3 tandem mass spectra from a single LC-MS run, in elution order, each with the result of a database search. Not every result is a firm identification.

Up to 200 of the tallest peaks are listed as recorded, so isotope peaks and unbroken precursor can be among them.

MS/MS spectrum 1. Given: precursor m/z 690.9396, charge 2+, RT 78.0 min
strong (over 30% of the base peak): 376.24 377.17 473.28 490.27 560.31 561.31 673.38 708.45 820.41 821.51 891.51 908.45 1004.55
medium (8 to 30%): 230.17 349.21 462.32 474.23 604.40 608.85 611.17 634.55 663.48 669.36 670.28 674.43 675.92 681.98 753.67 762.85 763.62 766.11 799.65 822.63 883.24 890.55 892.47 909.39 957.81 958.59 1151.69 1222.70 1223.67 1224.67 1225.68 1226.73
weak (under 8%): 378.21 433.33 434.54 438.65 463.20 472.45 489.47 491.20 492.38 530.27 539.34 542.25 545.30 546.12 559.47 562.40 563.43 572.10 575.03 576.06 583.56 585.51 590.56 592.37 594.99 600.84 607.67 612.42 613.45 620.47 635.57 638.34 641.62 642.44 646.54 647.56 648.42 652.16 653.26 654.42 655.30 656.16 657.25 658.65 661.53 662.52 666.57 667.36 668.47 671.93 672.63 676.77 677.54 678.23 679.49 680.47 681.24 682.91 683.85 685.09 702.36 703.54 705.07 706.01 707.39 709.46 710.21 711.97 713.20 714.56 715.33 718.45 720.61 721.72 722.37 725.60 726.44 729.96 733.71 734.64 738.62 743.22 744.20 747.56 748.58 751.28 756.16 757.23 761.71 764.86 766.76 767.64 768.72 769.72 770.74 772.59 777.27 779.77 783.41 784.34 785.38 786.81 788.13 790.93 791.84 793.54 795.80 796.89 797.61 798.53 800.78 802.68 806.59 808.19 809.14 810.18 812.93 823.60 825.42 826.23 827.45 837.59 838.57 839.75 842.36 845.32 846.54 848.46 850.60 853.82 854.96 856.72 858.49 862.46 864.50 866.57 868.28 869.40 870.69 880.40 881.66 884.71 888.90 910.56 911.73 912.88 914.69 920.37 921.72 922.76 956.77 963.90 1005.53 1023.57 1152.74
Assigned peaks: 349.21 [a1]; 376.24 [y1]; 377.17 [b1]; 378.21 [b1+i]; 462.32 [a2]; 473.28 [y2]; 474.23 [y2+i]; 490.27 [b2]; 491.20 [b2+i]; 560.31 [y3]; 561.31 [b3]; 562.40 [b3+i]; 673.38 [y4]; 674.43 [y4+i]; 681.98 [precursor-H2O^2]; 708.45 [b4]; 709.46 [b4+i]; 820.41 [y5]; 821.51 [b5]; 822.63 [b5+i]; 890.55 [b6-H2O]; 891.51 [y6]; 892.47 [y6+i]; 908.45 [b6]; 909.39 [b6+i]; 1004.55 [y7]
Sequences that fit:
  [TMT6plex]-FIAFLSPK[TMT6plex] (0.99)

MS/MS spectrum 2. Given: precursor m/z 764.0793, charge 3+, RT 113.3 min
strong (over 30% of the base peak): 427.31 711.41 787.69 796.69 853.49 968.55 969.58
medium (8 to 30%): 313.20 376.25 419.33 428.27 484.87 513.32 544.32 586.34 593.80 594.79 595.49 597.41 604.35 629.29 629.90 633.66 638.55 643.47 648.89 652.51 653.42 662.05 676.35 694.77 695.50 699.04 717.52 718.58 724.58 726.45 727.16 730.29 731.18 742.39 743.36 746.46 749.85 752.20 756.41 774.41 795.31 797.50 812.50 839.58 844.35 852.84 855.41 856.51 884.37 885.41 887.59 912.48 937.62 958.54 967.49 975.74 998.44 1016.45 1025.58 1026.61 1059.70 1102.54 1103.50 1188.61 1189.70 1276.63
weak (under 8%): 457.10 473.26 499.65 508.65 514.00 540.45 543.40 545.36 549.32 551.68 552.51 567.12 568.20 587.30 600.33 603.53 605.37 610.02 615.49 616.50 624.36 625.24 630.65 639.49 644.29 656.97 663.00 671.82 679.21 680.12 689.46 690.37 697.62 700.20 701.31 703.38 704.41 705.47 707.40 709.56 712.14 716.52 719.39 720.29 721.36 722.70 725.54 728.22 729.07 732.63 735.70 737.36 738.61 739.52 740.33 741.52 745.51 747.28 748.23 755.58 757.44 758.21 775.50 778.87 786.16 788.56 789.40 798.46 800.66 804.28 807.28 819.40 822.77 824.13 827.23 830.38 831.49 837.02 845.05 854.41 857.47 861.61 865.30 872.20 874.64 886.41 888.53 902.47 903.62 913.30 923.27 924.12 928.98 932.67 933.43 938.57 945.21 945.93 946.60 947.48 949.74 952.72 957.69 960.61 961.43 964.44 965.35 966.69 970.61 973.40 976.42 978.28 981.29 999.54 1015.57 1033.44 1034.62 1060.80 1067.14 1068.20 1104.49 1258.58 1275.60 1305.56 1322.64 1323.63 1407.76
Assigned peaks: no ion series assigned
Sequences that fit: no confident match

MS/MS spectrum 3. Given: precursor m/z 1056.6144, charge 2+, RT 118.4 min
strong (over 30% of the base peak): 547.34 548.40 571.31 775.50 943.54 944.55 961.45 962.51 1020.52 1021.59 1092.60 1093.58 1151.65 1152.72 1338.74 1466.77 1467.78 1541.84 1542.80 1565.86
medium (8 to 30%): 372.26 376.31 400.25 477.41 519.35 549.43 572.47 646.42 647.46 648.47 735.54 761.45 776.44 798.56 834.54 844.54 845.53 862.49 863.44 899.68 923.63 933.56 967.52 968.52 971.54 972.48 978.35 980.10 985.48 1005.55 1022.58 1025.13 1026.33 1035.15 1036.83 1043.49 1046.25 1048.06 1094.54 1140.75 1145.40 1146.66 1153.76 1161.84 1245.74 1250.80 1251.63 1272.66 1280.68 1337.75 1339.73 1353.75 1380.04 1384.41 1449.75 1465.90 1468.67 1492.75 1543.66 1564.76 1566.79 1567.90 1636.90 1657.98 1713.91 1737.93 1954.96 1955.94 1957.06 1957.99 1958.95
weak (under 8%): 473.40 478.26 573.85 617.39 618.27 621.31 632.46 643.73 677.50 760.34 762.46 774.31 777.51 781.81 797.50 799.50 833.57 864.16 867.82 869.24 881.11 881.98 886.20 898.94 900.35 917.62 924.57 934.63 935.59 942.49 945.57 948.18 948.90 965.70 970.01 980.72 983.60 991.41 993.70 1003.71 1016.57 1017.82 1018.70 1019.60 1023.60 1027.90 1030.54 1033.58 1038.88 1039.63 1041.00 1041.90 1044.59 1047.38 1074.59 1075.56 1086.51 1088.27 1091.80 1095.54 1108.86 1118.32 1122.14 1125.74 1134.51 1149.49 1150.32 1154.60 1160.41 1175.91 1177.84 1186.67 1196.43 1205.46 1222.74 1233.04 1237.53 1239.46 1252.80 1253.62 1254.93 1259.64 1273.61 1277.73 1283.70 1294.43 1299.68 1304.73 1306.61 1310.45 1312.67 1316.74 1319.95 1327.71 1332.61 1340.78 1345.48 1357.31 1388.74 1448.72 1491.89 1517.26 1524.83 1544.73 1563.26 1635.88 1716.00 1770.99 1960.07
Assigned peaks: 372.26 [a2]; 376.31 [y1]; 400.25 [b2]; 477.41 [y2]; 478.26 [y2+i]; 519.35 [a3]; 547.34 [b3]; 548.40 [y3]; 549.43 [y3+i]; 646.42 [b4]; 647.46 [y4]; 648.47 [y4+i]; 775.50 [b5]; 776.44 [b5+i]; 834.54 [a6]; 844.54 [b6-H2O]; 862.49 [b6]; 923.63 [y6]; 933.56 [a7]; 943.54 [b7-H2O]; 961.45 [b7]; 1020.52 [y7]; 1074.59 [b8-H2O]; 1092.60 [b8]; 1151.65 [y8]; 1250.80 [y9]; 1337.75 [y10]; 1449.75 [y11-NH3]; 1465.90 [b11]; 1466.77 [y11]; 1564.76 [b12]; 1565.86 [y12]; 1566.79 [y12+i]; 1635.88 [b13]
Sequences that fit:
  [TMT6plex]-GIFVQ[Deamidated]SVMPYLVATK[TMT6plex] (0.99)

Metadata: Organism(s): Mus musculus. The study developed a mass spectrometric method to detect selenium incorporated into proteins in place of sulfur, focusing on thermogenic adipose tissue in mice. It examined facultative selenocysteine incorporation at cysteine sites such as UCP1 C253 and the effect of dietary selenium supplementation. Digestion: trypsin. Instrument used: LTQ Orbitrap Velos. Fragmentation used: CID. MS2 resolution: low (0.5 m/z tolerance).